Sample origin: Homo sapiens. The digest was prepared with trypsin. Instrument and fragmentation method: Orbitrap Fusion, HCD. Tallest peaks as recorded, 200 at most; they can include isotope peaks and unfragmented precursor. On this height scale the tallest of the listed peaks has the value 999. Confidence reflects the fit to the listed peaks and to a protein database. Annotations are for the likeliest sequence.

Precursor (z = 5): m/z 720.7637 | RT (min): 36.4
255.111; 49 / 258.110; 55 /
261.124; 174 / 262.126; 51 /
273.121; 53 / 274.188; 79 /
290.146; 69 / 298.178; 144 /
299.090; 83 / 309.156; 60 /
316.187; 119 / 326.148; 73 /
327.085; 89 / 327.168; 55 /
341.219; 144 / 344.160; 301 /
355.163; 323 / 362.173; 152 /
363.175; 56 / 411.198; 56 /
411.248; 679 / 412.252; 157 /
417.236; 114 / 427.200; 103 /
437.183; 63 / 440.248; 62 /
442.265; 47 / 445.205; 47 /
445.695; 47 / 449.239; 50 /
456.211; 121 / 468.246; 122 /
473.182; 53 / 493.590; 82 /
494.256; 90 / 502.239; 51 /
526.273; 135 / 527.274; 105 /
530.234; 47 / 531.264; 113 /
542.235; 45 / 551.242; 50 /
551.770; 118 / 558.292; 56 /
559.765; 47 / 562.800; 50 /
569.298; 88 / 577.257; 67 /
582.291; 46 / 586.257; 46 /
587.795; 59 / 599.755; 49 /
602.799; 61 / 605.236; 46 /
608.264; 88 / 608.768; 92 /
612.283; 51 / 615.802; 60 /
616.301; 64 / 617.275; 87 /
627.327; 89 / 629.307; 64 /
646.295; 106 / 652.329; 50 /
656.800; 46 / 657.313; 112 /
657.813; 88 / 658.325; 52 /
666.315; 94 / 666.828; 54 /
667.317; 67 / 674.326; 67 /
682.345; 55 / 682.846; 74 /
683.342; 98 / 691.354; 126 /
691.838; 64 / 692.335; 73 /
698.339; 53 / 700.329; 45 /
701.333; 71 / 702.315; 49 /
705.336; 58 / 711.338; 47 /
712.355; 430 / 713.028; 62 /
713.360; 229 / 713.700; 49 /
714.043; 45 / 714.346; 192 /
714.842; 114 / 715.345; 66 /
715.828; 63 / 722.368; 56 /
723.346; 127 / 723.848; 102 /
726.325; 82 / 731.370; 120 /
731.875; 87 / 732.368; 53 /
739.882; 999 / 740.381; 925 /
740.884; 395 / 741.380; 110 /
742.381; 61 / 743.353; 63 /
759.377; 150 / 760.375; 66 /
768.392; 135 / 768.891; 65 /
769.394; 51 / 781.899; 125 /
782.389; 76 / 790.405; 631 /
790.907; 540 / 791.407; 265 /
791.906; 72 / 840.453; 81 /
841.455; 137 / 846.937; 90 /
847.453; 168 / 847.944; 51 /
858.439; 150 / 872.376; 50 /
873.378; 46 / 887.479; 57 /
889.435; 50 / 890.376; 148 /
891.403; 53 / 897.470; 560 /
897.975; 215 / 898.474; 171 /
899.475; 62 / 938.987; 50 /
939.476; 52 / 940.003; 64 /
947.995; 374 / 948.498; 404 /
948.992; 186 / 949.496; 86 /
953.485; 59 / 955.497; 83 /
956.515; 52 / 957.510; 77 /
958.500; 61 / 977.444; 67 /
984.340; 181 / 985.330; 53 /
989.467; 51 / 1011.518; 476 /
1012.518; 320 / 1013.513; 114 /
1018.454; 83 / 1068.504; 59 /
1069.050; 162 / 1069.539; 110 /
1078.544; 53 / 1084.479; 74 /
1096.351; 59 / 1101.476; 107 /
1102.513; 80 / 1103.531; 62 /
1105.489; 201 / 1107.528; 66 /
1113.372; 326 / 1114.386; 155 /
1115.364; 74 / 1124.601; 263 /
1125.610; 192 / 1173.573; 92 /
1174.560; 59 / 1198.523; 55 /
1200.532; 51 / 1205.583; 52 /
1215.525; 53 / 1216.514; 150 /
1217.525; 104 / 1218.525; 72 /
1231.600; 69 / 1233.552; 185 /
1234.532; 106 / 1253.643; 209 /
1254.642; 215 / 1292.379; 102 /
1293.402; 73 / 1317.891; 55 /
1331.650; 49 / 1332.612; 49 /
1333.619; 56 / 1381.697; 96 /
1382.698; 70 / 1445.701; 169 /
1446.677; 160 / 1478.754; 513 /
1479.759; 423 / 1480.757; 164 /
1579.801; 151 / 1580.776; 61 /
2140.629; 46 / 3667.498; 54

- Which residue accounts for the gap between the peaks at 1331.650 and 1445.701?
  Here the gap is 114.051, a match for asparagine (N) with its residue mass of 114.043.

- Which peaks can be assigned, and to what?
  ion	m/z
y2	274.188
y3	411.248
y4	526.273
y5	712.355
y6	840.453
y7	897.470
y7^2	449.239
y8	1011.518
y9	1124.601
y9^2	562.800
y10	1253.643
y10^2	627.327
y11	1381.697
y11^2	691.354
y12	1478.754
y12^2	739.882
y12^3	493.590
y13	1579.801
y13^2	790.405
y14^2	846.937
y16^2	947.995
b3	341.219
b4	442.265
b7	841.455
b8	955.497
b9^2	551.770
b10	1173.573
b11^2	615.802
b12	1331.650
b13	1445.701
b13^2	723.346
y11-H2O^2	682.345
y11-NH3^2	682.846
y12-NH3^2	731.370
y13-NH3^2	781.899
y16-H2O^2	938.987
y16-NH3^2	939.476
y18-H2O^2	1069.050
y21-NH3^2	1205.583
b12-H2O^2	657.313
b13-H2O^2	714.346
GTN-H2O internal	255.111
QE internal	258.110
PY internal	261.124
GTN internal	273.121
TTI-H2O internal	298.178
TPQ-H2O internal	309.156
TTI internal	316.187
TPQ internal	327.168
AGTN internal	344.160
PQE internal	355.163
PYT internal	362.173
TTIT internal	417.236
TPQE internal	456.211
PQEI internal	468.246
QTYH internal	530.234
PQEIN internal	582.291
PY internal 13C	262.126
PYT internal 13C	363.175
y3 13C	412.252
b11^2 13C	616.301
b12-H2O^2 13C	657.813
y11-NH3^2 13C	683.342
y5 13C	713.360
b13-H2O^2 13C	714.842
b13-H2O^2 13C2	715.345
b13^2 13C	723.848
y12-NH3^2 13C	731.875
y12^2 13C	740.381
y12^2 13C2	740.884
y12^2 13C3	741.380
y13^2 13C	790.907
y13^2 13C2	791.407
y13^2 13C3	791.906
y7 13C	898.474
y7 13C2	899.475
y16^2 13C	948.498
y16^2 13C2	948.992
y16^2 13C3	949.496
y8 13C	1012.518
y8 13C2	1013.513
y9 13C	1125.610
y10 13C	1254.642
y11 13C	1382.698
y12 13C	1479.759
y12 13C2	1480.757

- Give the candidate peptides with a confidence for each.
  IVQTYHVNM(+15.99)AGTNPYTTITPQEINGKWDHVR
Confidence: 99%